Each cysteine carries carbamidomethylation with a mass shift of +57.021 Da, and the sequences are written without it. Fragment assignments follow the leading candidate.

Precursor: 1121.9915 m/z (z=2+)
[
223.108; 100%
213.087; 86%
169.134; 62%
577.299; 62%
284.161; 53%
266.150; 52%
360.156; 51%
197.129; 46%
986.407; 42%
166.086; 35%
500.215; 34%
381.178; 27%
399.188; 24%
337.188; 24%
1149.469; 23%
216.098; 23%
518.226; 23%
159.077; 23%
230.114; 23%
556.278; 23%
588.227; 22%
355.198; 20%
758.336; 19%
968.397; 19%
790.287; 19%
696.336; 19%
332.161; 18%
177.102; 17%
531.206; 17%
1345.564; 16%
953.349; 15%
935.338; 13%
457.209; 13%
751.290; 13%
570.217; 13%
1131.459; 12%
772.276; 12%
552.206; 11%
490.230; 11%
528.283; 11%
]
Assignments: 166.086 [y1+], 223.108 [y2+], 381.178 [y4+], 577.299 [y6+], 159.077 [b2+], 518.226 [b5+], 500.215 [b5-H2O+], 696.336 [b7-H2O+], 490.230 [a5+], 216.098 [internal SAG], 266.150 [internal PVS-H2O], 284.161 [internal PVS], 355.198 [internal PVSA], 360.156 [internal PDF], 399.188 [internal PVSD], 457.209 [internal PDFP], 531.206 [internal PSGSSD], 556.278 [internal PDFPV]
Likeliest peptide: GTPDFPVSDGPSGSSDYPVSAGF [strong]
Cleavages seen: 6 of 22
Source protein: C-type lectin domain-containing protein (clec-209, G5EBG4)
Location: 274-296
Protein's organism: Caenorhabditis elegans

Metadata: The sample was obtained from Caenorhabditis elegans. Recorded for this sample: strain: syp-4::ha(ie29); gfp::cosa-1(meIs8); genotype: HA-tagged SYP-4, GFP-tagged COSA-1; material: meiotic nuclei from germline; time: young adult (48 hours after L1); medium: peptone-enriched nematode growth medium with E. coli OP50; treatment: bait: anti-HA antibody (SYP-4::HA); extract: anti-HA immunoprecipitation, in-gel digestion. Digested with chymotrypsin.